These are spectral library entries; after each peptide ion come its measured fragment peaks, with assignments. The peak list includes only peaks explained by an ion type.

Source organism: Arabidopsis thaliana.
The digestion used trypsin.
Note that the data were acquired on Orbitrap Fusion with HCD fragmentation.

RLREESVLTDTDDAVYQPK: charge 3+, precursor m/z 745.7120
129.1019 11 y(1)-H2O
130.0862 3 y(1)-NH3
136.0754 25 immonium Y
147.1125 11 y(1)
226.1547 17 y(2)-H2O
244.1652 93 y(2)
292.1292 8 int YQ
342.6929 6 b(5)^2
354.2131 9 y(3)-H2O
355.1979 16 y(3)-NH3
372.2217 6 y(3)
386.2091 3 b(6)^2
435.7433 4 b(7)^2
492.2853 8 b(8)^2
535.2861 8 y(4)
542.8072 5 b(9)^2
591.8100 3 b(10)-NH3^2
600.3217 59 b(10)^2
705.3920 7 y(6)
708.3584 31 b(12)^2
740.0397 14 prec-NH3^3
740.3715 22 prec-NH3^3+i
754.3839 4 b(6)-NH3
756.8672 4 b(13)-H2O^2
757.3647 8 b(13)-NH3^2
765.8713 83 b(13)^2
792.8809 4 b(14)-NH3^2
801.3906 55 b(14)^2
801.8917 63 b(14)^2+i
820.4183 5 y(7)
850.9240 50 b(15)^2
851.4257 67 b(15)^2+i
853.4488 8 b(7)-NH3
932.4551 33 b(16)^2
932.9572 53 b(16)^2+i
935.4464 3 y(8)
966.5287 4 b(8)-NH3
987.9748 6 b(17)-NH3^2
996.4836 46 b(17)^2
996.9853 100 b(17)^2+i
1036.4907 7 y(9)
1151.5200 3 y(10)
1252.5709 3 y(11)
1253.5681 3 y(11)+i
Match confidence: confident, 99%

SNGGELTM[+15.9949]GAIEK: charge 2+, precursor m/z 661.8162
115.0499 24 int GG
129.1022 21 y(1)-H2O
202.0817 65 b(2)
276.1557 34 y(2)
389.2379 34 y(3)
428.1379 38 b(5)-NH3
517.3000 47 y(5)
664.3344 41 y(6)
701.3843 42 y(7)-CH4SO
765.3839 100 y(7)
878.4639 97 y(8)
1007.5148 26 y(9)
1057.5503 34 y(11)-CH4SO
1121.5569 35 y(11)
Match confidence: confident, 99%

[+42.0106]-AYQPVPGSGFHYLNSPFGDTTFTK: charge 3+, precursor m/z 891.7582
110.0709 2 immonium H
120.0803 2 immonium F
129.1019 4 y(1)-H2O
136.0750 100 immonium Y
147.1123 4 y(1)
169.1328 18 int PV-CO
197.1275 8 int PV
230.1497 2 y(2)-H2O
248.1595 10 y(2)
277.1180 26 b(2)
292.1286 48 int YQ
389.1825 2 int YQP
395.2288 9 y(3)
405.1767 9 b(3)
417.1789 3 int PFGD
446.2008 4 int NSPF
496.2777 6 y(4)
583.2612 15 int PGSGFH
597.3230 14 y(5)
769.3707 8 y(7)
916.4316 5 y(8)
959.9526 3 y(17)^2
988.4664 6 y(18)^2
1013.4915 21 y(9)
1027.9824 9 y(19)-H2O^2
1028.4829 13 b(10)-H2O
1036.9862 95 y(19)^2
1086.5232 4 y(20)^2
1100.5198 8 y(10)
1135.0481 21 y(21)^2
1214.5626 11 y(11)
1327.6498 12 y(12)
1490.7131 12 y(13)
1627.7549 6 y(14)
Match confidence: confident, 99%

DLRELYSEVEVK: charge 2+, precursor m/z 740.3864
102.0542 12 immonium E
129.1016 44 y(1)-H2O
130.0854 19 y(1)-NH3
136.0749 20 immonium Y
147.1121 53 y(1)
201.1223 14 a(2)
228.1682 6 y(2)-H2O
229.1184 9 b(2)
246.1805 54 y(2)
357.2092 10 y(3)-H2O
627.3458 8 b(5)
682.8735 59 y(11)^2
790.4103 18 b(6)
1006.4814 77 b(8)
1077.5524 11 y(9)-H2O
1105.5449 31 b(9)
1206.5938 20 a(10)
1234.5938 100 b(10)
1333.6523 22 b(11)
Match confidence: confident, 99%

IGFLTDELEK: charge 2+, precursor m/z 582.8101
86.0960 69 immonium L/I
120.0804 100 immonium F
129.1024 8 y(1)-H2O
143.1177 11 a(2)
147.1125 9 y(1)
171.1129 21 b(2)
258.1446 7 y(2)-H2O
276.1552 9 y(2)
318.1816 39 b(3)
346.1275 11 int TDE
358.1620 8 int DEL
389.2390 11 y(3)
459.2067 14 int LTDE
518.2838 14 y(4)
633.3066 15 y(5)
734.3580 95 y(6)
847.4424 55 y(7)
994.5126 30 y(8)
1051.5306 86 y(9)
Match confidence: confident, 99%